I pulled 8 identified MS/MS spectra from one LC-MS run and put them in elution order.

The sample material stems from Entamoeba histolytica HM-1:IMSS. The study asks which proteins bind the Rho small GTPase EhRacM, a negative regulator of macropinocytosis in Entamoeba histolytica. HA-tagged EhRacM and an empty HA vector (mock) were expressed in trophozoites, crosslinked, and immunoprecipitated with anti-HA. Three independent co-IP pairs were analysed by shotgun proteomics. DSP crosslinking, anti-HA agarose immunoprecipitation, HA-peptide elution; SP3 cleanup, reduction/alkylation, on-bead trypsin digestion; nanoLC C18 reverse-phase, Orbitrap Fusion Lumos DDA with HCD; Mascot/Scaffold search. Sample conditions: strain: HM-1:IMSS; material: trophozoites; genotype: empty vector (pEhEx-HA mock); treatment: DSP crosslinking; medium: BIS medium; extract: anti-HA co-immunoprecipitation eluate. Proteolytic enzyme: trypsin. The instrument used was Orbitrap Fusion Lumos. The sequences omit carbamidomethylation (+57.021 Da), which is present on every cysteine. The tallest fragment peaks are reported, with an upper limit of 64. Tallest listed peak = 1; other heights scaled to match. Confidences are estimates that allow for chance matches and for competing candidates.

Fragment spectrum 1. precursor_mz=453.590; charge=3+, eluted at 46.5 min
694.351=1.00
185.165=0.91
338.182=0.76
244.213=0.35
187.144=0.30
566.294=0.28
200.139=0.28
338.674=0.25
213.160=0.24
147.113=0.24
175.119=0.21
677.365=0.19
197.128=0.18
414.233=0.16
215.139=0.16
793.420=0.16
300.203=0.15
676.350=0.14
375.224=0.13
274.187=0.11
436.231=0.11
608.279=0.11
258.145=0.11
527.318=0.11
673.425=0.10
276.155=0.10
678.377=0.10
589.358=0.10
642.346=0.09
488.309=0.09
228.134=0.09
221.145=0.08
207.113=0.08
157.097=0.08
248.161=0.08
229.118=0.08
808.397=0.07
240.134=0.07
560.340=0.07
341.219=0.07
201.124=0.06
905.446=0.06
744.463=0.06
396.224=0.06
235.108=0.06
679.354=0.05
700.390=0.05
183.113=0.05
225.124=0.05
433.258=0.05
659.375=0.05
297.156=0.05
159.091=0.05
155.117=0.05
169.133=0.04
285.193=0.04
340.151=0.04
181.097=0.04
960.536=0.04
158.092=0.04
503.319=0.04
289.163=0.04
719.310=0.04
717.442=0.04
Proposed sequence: KGVELDQTLVEK
Assignment confidence: very high, 99%
Intensity explained: 15%; Protein: Cortexillin, putative (EHI_104560, B1N341)
Marked peaks: 147.113 y_1; 258.145 y_2-H2O; 276.155 y_2; 285.193 b_3; 375.224 y_3; 396.224 b_4-H2O; 414.233 b_4; 436.231 b_8++; 488.309 y_4; 527.318 b_5; 589.358 y_5; 642.346 b_6; 700.390 y_6-NH3

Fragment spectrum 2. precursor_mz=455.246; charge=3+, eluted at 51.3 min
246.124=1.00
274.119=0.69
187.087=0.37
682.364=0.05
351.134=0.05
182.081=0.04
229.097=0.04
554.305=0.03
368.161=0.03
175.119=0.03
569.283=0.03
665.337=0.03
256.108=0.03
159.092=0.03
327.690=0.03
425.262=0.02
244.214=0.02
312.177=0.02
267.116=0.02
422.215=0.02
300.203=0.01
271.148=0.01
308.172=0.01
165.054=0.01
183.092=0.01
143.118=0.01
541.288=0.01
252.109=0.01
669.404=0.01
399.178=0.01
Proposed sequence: GLHNFIQEIHR
Assignment confidence: high, 90%
Intensity explained: 10%; Protein: AP-2 complex subunit alpha (EHI_045710, A0A8U0WPP0)
Marked peaks: 143.118 a_2; 175.119 y_1; 308.172 b_3; 312.177 y_2; 422.215 b_4; 425.262 y_3; 541.288 a_5; 554.305 y_4; 569.283 b_5; 665.337 b_6-NH3; 682.364 b_6

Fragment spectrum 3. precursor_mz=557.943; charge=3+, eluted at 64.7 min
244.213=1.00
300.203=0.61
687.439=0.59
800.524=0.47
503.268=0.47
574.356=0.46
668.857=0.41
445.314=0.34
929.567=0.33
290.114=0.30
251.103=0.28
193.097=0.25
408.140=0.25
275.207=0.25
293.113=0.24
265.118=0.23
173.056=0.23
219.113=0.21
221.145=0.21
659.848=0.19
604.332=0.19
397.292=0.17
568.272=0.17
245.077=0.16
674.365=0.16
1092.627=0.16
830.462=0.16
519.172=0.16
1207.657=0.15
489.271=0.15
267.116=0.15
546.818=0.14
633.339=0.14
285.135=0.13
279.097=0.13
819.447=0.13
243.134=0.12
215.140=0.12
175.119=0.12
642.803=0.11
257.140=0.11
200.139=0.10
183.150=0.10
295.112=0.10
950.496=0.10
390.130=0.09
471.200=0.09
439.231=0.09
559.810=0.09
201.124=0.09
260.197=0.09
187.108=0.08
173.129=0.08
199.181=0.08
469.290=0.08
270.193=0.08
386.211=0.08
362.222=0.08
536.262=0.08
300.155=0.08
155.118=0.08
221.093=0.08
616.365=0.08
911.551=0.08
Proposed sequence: DGYEDYELLEGIKK
Assignment confidence: very high, 99%
Intensity explained: 36%; Protein: Uncharacterized protein (EHI_023330, C4LUP4)
Marked peaks: 173.056 b_2; 275.207 y_2; 300.155 int(LEG); 390.130 int(YED-H2O); 408.140 int(YED); 445.314 y_4; 546.818 y_9++; 574.356 y_5; 604.332 y_10++; 659.848 y_11-H2O++; 668.857 y_11++; 687.439 y_6; 800.524 y_7; 911.551 y_8-H2O; 929.567 y_8; 1092.627 y_9; 1207.657 y_10

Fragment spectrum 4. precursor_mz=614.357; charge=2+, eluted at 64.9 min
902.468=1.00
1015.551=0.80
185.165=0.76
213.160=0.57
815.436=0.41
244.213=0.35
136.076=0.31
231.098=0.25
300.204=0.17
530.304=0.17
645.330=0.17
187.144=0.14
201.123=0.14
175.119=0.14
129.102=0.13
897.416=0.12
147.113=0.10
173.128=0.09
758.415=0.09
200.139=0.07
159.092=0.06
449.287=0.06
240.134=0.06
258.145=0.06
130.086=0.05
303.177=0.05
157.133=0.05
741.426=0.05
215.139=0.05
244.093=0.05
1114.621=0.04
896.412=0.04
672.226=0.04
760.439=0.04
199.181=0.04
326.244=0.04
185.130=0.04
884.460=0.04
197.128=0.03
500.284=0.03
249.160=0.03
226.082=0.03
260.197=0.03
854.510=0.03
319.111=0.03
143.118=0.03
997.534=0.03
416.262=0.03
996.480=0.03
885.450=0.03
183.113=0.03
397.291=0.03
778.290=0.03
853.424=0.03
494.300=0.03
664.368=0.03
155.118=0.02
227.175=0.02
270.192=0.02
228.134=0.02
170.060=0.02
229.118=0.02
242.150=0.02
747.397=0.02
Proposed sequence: LVISGLDNLGAR
Assignment confidence: very high, 99%
Intensity explained: 64%; Protein: NEDD8-activating enzyme E1 catalytic subunit (EHI_098550, C4LXD5)
Marked peaks: 173.128 int(IS-CO); 175.119 y_1; 183.113 int(IS-H2O); 185.165 a_2; 200.139 int(NL-CO); 201.123 int(IS); 213.160 b_2; 228.134 int(NL); 229.118 int(LD); 240.134 int(ISG-H2O); 242.150 int(LGA); 258.145 int(ISG); 303.177 y_3; 326.244 b_3; 416.262 y_4; 530.304 y_5; 645.330 y_6; 758.415 y_7; 815.436 y_8; 884.460 y_9-H2O; 885.450 y_9-NH3; 902.468 y_9; 997.534 y_10-H2O; 1015.551 y_10; 1114.621 y_11

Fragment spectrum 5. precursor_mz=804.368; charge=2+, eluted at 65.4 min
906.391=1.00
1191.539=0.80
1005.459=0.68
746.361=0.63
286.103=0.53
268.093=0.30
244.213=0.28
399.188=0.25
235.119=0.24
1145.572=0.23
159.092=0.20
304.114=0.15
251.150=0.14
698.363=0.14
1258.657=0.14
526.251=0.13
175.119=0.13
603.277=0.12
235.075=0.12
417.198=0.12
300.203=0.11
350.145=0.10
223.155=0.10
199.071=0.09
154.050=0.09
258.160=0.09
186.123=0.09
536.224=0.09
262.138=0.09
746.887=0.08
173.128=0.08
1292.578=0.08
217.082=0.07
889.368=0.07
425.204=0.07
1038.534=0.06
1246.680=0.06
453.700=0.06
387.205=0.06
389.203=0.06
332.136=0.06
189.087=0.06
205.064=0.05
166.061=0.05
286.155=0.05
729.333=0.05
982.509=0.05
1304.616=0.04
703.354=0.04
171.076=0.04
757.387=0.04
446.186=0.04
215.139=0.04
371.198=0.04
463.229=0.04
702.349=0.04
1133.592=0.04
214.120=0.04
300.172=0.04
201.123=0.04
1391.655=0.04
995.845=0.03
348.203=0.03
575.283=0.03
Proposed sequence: DTSIWVCPICNSR
Assignment confidence: very high, 99%
Intensity explained: 64%; Protein: Protein transport protein SEC23 (EHI_175480, A0A8U0WPJ2)
Marked peaks: 159.092 W immonium; 173.128 int(SI-CO); 175.119 y_1; 189.087 a_2; 199.071 b_2-H2O; 201.123 int(SI); 217.082 b_2; 258.160 int(WV-CO); 286.103 b_3-H2O; 286.155 int(WV); 300.172 int(IW); 304.114 b_3; 387.205 int(SIW); 389.203 a_4; 399.188 b_4-H2O; 417.198 b_4; 446.186 int(WVC); 453.700 y_7++; 536.224 y_4; 575.283 a_5; 603.277 b_5; 702.349 b_6; 729.333 y_6-NH3; 746.361 y_6; 889.368 y_7-NH3; 906.391 y_7; 1005.459 y_8; 1191.539 y_9; 1304.616 y_10; 1391.655 y_11

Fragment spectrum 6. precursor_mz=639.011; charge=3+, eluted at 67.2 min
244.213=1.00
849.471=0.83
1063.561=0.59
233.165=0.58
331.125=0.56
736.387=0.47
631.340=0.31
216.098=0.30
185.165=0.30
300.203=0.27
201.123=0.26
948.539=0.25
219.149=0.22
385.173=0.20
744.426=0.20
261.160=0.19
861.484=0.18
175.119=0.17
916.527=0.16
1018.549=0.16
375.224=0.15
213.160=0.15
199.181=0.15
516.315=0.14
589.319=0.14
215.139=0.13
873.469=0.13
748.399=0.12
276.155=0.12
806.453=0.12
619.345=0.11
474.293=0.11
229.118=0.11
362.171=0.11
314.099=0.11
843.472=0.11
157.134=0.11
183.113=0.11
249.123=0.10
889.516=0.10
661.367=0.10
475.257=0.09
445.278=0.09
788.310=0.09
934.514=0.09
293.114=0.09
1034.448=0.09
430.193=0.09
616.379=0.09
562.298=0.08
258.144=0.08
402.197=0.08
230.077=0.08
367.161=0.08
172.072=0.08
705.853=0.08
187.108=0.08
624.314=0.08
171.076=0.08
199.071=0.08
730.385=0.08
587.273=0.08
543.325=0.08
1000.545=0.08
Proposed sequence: EVITHVSLYELDAANIK
Assignment confidence: high, 90%
Intensity explained: 15%; Protein: RuvB-like helicase (EHI_040360, C4M2G5)
Marked peaks: 201.123 a_2; 229.118 b_2; 445.278 y_4; 516.315 y_5; 562.298 b_5-H2O; 631.340 y_6; 661.367 b_6-H2O; 744.426 y_7; 748.399 b_7-H2O; 861.484 b_8-H2O; 873.469 y_8
Likely interfering peptide: TNDVLFDVVEK (2+), giving 216.098 b_2; 276.155 y_2; 331.125 b_3; 375.224 y_3; 430.193 b_4; 474.293 y_4; 589.319 y_5; 736.387 y_6; 849.471 y_7; 948.539 y_8; 1063.561 y_9

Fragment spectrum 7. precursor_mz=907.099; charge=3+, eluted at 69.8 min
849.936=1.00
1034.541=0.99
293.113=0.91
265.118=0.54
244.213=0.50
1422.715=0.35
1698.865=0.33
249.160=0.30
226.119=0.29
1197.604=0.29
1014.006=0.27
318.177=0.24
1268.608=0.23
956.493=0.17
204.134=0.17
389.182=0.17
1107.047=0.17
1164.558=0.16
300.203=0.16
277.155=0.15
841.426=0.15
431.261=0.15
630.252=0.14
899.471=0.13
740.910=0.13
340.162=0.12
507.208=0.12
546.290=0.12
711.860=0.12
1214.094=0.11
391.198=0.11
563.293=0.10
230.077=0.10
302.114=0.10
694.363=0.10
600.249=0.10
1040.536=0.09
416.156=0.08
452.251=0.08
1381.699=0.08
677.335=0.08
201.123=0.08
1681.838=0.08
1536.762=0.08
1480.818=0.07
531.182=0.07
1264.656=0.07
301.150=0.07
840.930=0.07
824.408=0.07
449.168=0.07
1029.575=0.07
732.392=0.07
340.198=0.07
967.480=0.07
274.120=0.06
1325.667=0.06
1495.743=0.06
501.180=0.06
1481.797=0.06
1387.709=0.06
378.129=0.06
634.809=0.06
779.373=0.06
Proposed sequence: YEVDWDNVPVDEQRIESVDINGK
Assignment confidence: very high, 99%
Intensity explained: 50%
Marked peaks: 204.134 y_2; 230.077 int(DN); 265.118 a_2; 274.120 int(DW-CO); 293.113 b_2; 301.150 y_3-NH3; 302.114 int(DW); 318.177 y_3; 416.156 int(WDN); 431.261 y_4; 507.208 b_4; 531.182 int(DWDN); 546.290 y_5; 694.363 y_12++; 732.392 y_7; 840.930 y_15-H2O++; 841.426 y_15-NH3++; 849.936 y_15++; 899.471 y_16++; 956.493 y_17++; 1014.006 y_18++; 1107.047 y_19++; 1164.558 y_20++; 1214.094 y_21++; 1387.709 y_12; 1681.838 y_15-NH3; 1698.865 y_15

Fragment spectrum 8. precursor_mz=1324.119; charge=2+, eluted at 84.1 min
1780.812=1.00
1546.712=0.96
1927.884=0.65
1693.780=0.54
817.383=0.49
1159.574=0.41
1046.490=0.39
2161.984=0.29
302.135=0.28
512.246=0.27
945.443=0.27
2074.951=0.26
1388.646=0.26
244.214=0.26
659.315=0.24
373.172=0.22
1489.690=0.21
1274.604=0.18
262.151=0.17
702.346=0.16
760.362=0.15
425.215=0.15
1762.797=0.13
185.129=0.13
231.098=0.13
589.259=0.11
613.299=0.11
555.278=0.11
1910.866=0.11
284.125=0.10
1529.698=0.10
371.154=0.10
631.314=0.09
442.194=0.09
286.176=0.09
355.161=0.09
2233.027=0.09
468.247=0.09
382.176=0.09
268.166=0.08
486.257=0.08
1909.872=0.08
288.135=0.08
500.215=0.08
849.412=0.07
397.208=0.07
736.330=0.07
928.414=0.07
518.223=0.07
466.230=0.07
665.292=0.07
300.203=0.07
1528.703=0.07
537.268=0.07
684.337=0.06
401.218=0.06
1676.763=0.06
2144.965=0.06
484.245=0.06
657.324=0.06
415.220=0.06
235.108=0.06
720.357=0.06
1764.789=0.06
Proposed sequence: IATEASFFSFGTNDLTQGTFSYSR
Assignment confidence: very high, 99%
Intensity explained: 85%
Marked peaks: 185.129 b_2; 231.098 int(TE); 235.108 int(SF); 262.151 y_2; 268.166 b_3-H2O; 284.125 int(ATE-H2O); 286.176 b_3; 302.135 int(ATE); 373.172 int(ATEA); 382.176 int(SFF); 397.208 b_4-H2O; 415.220 b_4; 425.215 y_3; 468.247 b_5-H2O; 486.257 b_5; 512.246 y_4; 555.278 b_6-H2O; 659.315 y_5; 702.346 b_7-H2O; 720.357 b_7; 760.362 y_6; 817.383 y_7; 849.412 b_8-H2O; 928.414 y_8-NH3; 945.443 y_8; 1046.490 y_9; 1159.574 y_10; 1274.604 y_11; 1388.646 y_12; 1489.690 y_13; 1528.703 y_14-H2O; 1529.698 y_14-NH3; 1546.712 y_14; 1676.763 y_15-NH3; 1693.780 y_15; 1762.797 y_16-H2O; 1780.812 y_16; 1909.872 y_17-H2O; 1910.866 y_17-NH3; 1927.884 y_17; 2074.951 y_18; 2144.965 y_19-NH3; 2161.984 y_19; 2233.027 y_20